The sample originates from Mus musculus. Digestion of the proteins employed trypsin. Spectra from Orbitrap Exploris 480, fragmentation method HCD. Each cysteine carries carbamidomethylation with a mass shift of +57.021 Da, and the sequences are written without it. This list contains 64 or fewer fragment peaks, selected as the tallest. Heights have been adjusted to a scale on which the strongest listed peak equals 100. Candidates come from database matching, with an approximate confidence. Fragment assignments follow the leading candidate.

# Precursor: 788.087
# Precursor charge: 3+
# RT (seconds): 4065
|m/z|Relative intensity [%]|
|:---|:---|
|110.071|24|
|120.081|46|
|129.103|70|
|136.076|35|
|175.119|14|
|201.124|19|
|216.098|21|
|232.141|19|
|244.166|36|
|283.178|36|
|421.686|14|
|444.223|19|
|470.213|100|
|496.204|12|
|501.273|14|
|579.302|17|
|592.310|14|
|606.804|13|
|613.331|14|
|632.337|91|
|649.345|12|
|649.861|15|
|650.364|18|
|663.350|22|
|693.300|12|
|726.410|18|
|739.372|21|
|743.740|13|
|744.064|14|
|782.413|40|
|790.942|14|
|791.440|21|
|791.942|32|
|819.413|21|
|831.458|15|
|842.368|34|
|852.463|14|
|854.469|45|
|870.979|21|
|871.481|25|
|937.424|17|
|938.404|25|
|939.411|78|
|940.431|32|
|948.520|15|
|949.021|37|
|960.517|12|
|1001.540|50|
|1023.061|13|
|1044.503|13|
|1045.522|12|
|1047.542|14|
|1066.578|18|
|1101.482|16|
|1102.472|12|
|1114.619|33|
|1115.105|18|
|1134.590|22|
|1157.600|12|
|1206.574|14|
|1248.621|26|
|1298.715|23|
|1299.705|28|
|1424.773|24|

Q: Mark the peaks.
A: 120.081 [b2-NH3²⁺]; 175.119 [y1]; 501.273 [b8²⁺]; 613.331 [b5]; 632.337 [y6]; 649.345 [b11-H2O²⁺]; 726.410 [b6]; 782.413 [precursor-NH3³⁺]; 831.458 [y8]; 854.469 [b7]; 960.517 [y9]; 1001.540 [b8]; 1045.522 [y19-NH3²⁺]; 1047.542 [y10]; 1114.619 [b9]; 1134.590 [y11]; 1248.621 [y12]

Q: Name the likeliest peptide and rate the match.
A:
1. RVEDLLQFINSSEAKPVSSSR (firm, 99%)
Probable co-eluting peptide: IPAYFITVHDPAVPPGEDPDGR, 3+, precursor 788.40. Ions: 232.141 [y2]; 444.223 [y4]; 592.310 [b5]; 842.368 [y8]; 939.411 [y9]; 1157.600 [b10]; 1206.574 [y12]